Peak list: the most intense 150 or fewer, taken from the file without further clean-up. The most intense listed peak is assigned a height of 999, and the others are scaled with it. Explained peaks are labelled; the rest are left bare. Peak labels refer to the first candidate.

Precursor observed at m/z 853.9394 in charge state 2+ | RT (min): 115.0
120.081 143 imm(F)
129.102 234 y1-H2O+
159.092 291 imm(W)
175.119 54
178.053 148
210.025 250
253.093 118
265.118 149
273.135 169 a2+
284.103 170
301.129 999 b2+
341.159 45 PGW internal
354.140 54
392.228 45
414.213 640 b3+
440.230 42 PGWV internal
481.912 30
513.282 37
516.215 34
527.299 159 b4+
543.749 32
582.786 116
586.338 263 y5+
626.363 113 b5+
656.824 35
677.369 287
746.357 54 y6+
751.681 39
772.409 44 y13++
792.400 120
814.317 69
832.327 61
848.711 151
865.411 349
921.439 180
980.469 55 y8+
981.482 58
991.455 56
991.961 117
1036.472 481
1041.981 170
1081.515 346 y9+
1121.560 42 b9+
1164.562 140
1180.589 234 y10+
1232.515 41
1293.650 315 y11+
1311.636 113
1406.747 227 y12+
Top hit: YHILVTSFC[Carbamidomethyl]PGWVK (99%)
Modified residues: carbamidomethylation on C9; Monoisotopic mass: 1705.8650 Da; Mass error: -0.5 ppm; Explained intensity: 54%; Bonds covered: 8 of 13; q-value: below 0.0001; Taxon: Caenorhabditis elegans; Measured neutral mass: 1705.864 Da; Stretches of unproven order: S7-F8, P10-K14

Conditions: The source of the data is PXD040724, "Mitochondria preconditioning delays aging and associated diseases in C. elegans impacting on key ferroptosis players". The sample originates from Caenorhabditis elegans. Experimental condition: material: whole worms; extract: tryptic digest of worm lysate. The digesting enzyme was trypsin. These spectra were measured on Q Exactive.